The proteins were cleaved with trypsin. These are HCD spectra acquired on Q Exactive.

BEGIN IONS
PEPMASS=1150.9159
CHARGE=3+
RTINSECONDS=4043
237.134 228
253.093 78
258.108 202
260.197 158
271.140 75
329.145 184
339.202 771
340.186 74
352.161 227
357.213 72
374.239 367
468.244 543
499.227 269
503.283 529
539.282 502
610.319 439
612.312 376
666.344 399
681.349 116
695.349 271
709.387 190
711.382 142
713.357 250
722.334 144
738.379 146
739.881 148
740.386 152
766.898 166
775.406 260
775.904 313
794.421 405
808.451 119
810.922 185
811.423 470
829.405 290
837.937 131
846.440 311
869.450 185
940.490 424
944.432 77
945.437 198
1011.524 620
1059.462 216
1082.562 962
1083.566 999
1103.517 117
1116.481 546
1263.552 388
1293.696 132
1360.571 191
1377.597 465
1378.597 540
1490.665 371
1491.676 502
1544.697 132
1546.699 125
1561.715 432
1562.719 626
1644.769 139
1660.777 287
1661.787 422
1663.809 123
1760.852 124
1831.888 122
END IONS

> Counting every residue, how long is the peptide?
Residue count: 32.

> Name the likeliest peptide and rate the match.
VHDFLTVGAAAPLQEAAVVALNFGDDYYENLK (firm)

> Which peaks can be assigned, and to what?
y2+ (260.197) | y3+ (374.239) | y4+ (503.283) | y5+ (666.344) | y6+ (829.405) | y7+ (944.432) | y8+ (1059.462) | y9+ (1116.481) | y10+ (1263.552) | y11+ (1377.597) | y12+ (1490.665) | y13+ (1561.715) | y14+ (1660.777) | b2+ (237.134) | b3+ (352.161) | b4+ (499.227) | b5+ (612.312) | b6+ (713.357) | b8+ (869.450) | b9+ (940.490) | b10+ (1011.524) | b11+ (1082.562) | b15++ (775.406) | b16++ (810.922) | b17++ (846.440) | y3-NH3+ (357.213) | y11-NH3+ (1360.571) | y13-NH3+ (1544.697) | b6-H2O+ (695.349) | b7-H2O+ (794.421) | int HD (253.093) | int QE (258.108) | int GAAA (271.140) | int QEA (329.145) | int PLQ (339.202) | int PLQE (468.244) | int PLQEA (539.282) | int PLQEAA (610.319) | b15++ M+1 (775.904) | b11+ M+1 (1083.566) | y11+ M+1 (1378.597) | y12+ M+1 (1491.676) | y13+ M+1 (1562.719) | y14+ M+1 (1661.787)

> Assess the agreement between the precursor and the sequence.
The error is +3.3 ppm, given a calculated m/z of 1150.9121.